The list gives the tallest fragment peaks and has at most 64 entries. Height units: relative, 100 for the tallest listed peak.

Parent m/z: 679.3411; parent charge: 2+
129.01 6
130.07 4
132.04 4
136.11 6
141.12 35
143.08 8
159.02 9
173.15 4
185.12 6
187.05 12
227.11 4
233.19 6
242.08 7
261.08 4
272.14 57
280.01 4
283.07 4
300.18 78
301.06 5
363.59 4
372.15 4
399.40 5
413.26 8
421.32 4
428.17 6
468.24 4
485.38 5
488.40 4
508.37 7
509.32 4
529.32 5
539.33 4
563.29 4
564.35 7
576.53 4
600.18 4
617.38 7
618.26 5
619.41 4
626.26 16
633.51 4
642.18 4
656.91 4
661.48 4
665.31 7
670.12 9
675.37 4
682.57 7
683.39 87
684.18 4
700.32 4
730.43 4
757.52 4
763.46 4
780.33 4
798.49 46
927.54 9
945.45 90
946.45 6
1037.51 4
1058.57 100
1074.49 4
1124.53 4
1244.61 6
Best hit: IWIFDGPTGEGR[Label:13C(6)15N(4)] (confident)
Modified residues: a heavy SILAC label on R12
Monoisotopic mass: 1356.6702 Da
Matched intensity: 70%
Bond coverage: 10 of 11
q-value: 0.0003
Observed mass: 1356.668 Da
Order not shown by the fragments: G9-E10
Fragment annotation: imm(W) 159.02 | y1 185.12 | y2 242.08 | a2 272.14 | b2 300.18 | b3 413.26 | y4 428.17 | y5 529.32 | y6 626.26 | y7-H2O 665.31 | parent-H2O^2 670.12 | b5 675.37 | y7 683.39 | y8-H2O 780.33 | y8 798.49 | y9-H2O 927.54 | y9 945.45 | y9 M+1 946.45 | y10 1058.57 | y11 1244.61

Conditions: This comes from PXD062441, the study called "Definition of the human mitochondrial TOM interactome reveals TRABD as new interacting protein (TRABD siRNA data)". The sample analysed here came from Homo sapiens. The study maps the human mitochondrial TOM complex interactome and identifies TRABD as a new interactor. In this dataset, HEK293 cells were treated with TRABD siRNA or non-targeting siRNA, SILAC labelled, and lysates were mixed to measure the effect of TRABD knockdown on the cellular proteome, in four biological replicates with a label switch. The sample: strain: HEK293 Flp-In T-REx; material: whole cell lysate; medium: SILAC DMEM high glucose with 10% dialyzed FBS; time: 72 h after siRNA transfection; silac mix: TRABD siRNA versus non-targeting siRNA. Proteins were cut into peptides with trypsin. These are HCD spectra acquired on Orbitrap Ascend. The fragment scans are low resolution (about ±0.5 m/z).